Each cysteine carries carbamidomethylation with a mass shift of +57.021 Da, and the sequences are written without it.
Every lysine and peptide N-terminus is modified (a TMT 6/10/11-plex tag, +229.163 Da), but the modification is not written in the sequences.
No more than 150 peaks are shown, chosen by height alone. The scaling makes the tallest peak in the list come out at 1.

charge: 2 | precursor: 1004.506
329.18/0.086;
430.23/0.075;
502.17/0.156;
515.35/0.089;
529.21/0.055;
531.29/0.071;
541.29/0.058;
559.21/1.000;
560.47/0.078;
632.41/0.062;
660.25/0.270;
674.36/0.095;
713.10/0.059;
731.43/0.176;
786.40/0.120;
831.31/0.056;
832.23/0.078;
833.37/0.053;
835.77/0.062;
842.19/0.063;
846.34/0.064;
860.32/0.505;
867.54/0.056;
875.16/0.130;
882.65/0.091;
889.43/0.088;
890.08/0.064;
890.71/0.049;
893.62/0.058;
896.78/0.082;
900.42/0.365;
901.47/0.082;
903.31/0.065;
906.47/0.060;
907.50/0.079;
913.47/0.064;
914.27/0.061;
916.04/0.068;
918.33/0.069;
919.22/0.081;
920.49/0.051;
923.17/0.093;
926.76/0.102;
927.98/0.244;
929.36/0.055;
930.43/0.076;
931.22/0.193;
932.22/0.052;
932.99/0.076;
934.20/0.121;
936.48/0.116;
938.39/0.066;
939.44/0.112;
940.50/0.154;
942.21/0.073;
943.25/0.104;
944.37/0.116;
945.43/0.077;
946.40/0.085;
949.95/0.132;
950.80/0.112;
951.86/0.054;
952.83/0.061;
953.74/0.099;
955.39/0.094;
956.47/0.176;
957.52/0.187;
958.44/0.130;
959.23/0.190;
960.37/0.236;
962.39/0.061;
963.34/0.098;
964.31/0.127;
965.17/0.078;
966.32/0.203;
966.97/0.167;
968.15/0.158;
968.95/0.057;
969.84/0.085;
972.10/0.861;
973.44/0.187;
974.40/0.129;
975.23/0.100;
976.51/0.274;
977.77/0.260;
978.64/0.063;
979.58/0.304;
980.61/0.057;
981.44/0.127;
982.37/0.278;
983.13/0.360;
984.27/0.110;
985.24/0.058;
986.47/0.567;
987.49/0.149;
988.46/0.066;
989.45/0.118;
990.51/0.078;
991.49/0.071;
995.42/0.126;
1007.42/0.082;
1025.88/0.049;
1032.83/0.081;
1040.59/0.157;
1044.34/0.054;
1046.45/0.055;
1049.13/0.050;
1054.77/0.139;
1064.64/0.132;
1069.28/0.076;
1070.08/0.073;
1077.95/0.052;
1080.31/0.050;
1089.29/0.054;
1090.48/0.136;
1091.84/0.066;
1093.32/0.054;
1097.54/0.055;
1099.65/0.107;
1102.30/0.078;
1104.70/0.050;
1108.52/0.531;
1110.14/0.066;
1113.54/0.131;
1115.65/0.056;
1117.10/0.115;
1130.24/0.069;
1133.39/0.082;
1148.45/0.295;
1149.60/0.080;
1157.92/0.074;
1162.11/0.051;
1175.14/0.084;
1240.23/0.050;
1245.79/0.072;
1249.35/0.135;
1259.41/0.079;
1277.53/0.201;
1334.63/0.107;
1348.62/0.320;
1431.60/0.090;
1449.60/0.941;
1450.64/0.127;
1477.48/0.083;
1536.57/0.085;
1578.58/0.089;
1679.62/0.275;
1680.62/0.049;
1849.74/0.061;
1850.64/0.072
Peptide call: VTTEAEFTPEDSPSIR 99%
Modifications: only the fixed ones | Elemental formula: C84[13C]4H139N20[15N]O32 | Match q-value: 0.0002 | Stretches of unproven order: P9-E10, P13-R16
Fragment assignments:
559.21 → y5
674.36 → y6
900.42 → y8
1148.45 → y10
1277.53 → y11
1348.62 → y12
1477.48 → y13
1578.58 → y14
1679.62 → y15
329.18 → b1
430.23 → b2
531.29 → b3
660.25 → b4
731.43 → b5
860.32 → b6
1007.42 → b7
1108.52 → b8
1334.63 → b10
1449.60 → b11
1536.57 → b12
541.29 → y5-H2O
1259.41 → y11-H2O
989.45 → b7-H2O
1090.48 → b8-H2O
1431.60 → b11-H2O
995.42 → precursor-H2O^2+
901.47 → y8 M+1
990.51 → b7-H2O M+1
1149.60 → y10 M+1
1450.64 → b11 M+1
1680.62 → y15 M+1

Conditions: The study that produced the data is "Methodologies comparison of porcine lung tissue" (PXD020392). This sample is of Sus scrofa domesticus origin. The sample: material: lung tissue; tmt mix: control and hydrogen sulfide inhalation lung samples; fraction: fraction 4. Digestion: trypsin. The spectra come from Orbitrap Fusion Lumos, and fragmentation was by CID. Expect fragment mass errors of up to 0.5 m/z.